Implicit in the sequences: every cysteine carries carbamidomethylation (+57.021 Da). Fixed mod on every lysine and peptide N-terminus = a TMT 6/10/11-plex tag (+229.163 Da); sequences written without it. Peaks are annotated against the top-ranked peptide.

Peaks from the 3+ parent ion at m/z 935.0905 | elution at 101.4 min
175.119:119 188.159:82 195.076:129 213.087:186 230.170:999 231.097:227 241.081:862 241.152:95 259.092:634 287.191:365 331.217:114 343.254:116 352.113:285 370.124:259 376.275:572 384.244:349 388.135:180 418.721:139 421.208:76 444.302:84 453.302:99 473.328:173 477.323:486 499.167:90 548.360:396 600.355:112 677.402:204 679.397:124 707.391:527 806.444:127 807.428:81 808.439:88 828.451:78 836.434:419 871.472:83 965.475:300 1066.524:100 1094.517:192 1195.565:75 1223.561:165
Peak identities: y1 +K (376.275) | y2 +T (477.323) | y3 +A (548.360) | y4 +E (677.402) | y5 +E (806.444) | b1 +G (287.191) | b2 +P (384.244) | b5 +PPE (707.391) | b6 +E (836.434) | b7 +E (965.475) | b8 +E (1094.517) | b9 +E (1223.561) | a3 (453.302) | a5 (679.397) | a6 (808.439) | a8 (1066.524) | a9 (1195.565) | internal EE-28 (231.097) | internal EE-18 (241.081) | internal EE (259.092) | internal EEE-18 (370.124) | internal EEE (388.135) | internal PPPE (421.208) | intact tag (230.170)
Candidates:
- GPPPEEEEEEEEEEEEEATK | 0.99
Modified residues: only the fixed ones
Cleavages seen: 12 of 19
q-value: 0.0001
Species: Sus scrofa
Measured neutral mass: 2802.250 Da
Order taken from the database: P3-E5

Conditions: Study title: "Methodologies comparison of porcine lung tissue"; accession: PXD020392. Origin (species): Sus scrofa domesticus. Conditions of this sample: material: lung tissue; tmt mix: control and hydrogen sulfide inhalation lung samples; fraction: fraction 4. Cleaved with trypsin. Mass spectrometer: Orbitrap Fusion Lumos. Fragmentation method: HCD.